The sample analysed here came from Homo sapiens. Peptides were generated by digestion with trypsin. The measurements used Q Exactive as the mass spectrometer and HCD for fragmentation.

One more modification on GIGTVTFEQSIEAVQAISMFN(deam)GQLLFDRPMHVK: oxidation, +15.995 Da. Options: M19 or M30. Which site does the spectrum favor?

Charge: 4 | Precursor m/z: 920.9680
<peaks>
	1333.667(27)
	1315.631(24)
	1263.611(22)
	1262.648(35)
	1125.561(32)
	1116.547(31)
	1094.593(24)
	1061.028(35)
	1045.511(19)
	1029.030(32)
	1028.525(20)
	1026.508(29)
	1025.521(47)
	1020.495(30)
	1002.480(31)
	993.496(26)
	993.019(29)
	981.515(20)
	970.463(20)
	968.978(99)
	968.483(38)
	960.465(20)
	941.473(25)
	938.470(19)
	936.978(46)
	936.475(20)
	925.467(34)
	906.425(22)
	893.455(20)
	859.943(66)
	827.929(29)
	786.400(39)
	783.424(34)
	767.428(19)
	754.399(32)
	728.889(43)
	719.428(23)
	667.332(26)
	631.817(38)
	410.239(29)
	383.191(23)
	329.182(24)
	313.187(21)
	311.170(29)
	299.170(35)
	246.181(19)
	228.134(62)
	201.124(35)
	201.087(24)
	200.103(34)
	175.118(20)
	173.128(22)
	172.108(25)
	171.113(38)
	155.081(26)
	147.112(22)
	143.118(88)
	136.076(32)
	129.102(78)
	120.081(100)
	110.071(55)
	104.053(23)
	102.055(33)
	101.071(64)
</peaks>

site: M30 | peptide: GIGTVTFEQSIEAVQAISMFN(deam)GQLLFDRPM(ox)HVK. Take y12++ at 728.889, y13++ at 786.400 and y14++ at 859.943: this evidence fits M30 and not M19.

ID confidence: 95%
Assignments: [(120.081, "F immonium"), (968.978, "y16++"), (143.118, "a2"), (129.102, "y1-H2O"), (859.943, "y14++"), (101.071, "Q immonium"), (228.134, "b3"), (110.071, "H immonium"), (1025.521, "y17++"), (936.978, "y16-CH4SO++"), (728.889, "y12++"), (786.400, "y13++"), (171.113, "b2"), (299.170, "int AVQ"), (1262.648, "b12"), (1061.028, "y18++"), (201.124, "int TV"), (200.103, "int QA"), (783.424, "y6"), (925.467, "y15++"), (102.055, "E immonium"), (754.399, "y13-CH4SO++"), (1029.030, "y18-CH4SO++"), (1002.480, "b10-H2O"), (1116.547, "b11-NH3"), (1020.495, "b10"), (311.170, "b4-H2O"), (410.239, "b5-H2O"), (1333.667, "b13"), (172.108, "int QA-CO"), (329.182, "b4"), (201.087, "int EA"), (1315.631, "b13-H2O"), (104.053, "M immonium"), (719.428, "y6-CH4SO"), (147.112, "y1"), (173.128, "int TV-CO"), (313.187, "int QAI"), (960.465, "y16-NH3++"), (893.455, "y15-CH4SO++"), (246.181, "y2"), (1045.511, "y8")]